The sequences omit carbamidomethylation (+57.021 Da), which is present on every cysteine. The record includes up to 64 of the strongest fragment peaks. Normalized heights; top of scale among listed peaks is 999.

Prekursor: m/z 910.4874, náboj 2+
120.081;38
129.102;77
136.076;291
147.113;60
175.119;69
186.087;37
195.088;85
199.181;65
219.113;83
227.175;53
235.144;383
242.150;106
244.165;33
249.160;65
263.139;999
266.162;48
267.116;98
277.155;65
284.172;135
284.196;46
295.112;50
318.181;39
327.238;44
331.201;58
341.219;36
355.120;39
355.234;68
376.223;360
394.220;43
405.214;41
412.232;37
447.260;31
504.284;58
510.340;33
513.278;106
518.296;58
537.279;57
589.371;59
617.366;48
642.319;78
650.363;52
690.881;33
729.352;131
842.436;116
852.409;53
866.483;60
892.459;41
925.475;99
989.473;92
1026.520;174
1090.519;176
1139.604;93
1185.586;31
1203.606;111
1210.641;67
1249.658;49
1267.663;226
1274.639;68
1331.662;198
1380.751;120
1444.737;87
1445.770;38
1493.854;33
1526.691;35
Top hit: VYLLGALTM[Oxidation]LSETQHK
Confidence: very strong
Calculated monoisotopic mass: 1818.9550 Da
Backbone bonds with an ion: 14 of 15
From protein: Gasdermin-D (GSDMD, P57764)
Location: 372-387
Precursor neutral mass: 1818.960 Da
Residues the ladder does not order: V1-Y2
Fragment matches: 147.113 is y1, 284.172 is y2, 412.232 is y3, 513.278 is y4, 642.319 is y5, 729.352 is y6, 842.436 is y7, 989.473 is y8, 1090.519 is y9, 1203.606 is y10, 1274.639 is y11, 1331.662 is y12, 1444.737 is y13, 263.139 is b2, 376.223 is b3, 617.366 is b6, 129.102 is y1-H2O, 266.162 is y2-H2O, 394.220 is y3-H2O, 925.475 is y8-CH4SO, 1026.520 is y9-CH4SO, 1139.604 is y10-CH4SO, 1185.586 is y10-H2O, 1210.641 is y11-CH4SO, 1267.663 is y12-CH4SO, 1380.751 is y13-CH4SO, 235.144 is a2, 589.371 is a6, 199.181 is int LL-CO, 227.175 is int LL, 242.150 is int LGA, 249.160 is int YL-CO, 277.155 is int YL, 284.196 is int LLG, 355.234 is int LLGA, 447.260 is int YLLG, 136.076 is Y immonium

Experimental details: The sample was sourced from Homo sapiens. Experimental condition: clinical group: histologically normal; time: adult; material: monocytes; extract: basic reversed-phase peptide fractionation; method: basic reversed-phase fractionation, LTQ Orbitrap Elite; fraction: 07. Fragment ions were generated by HCD.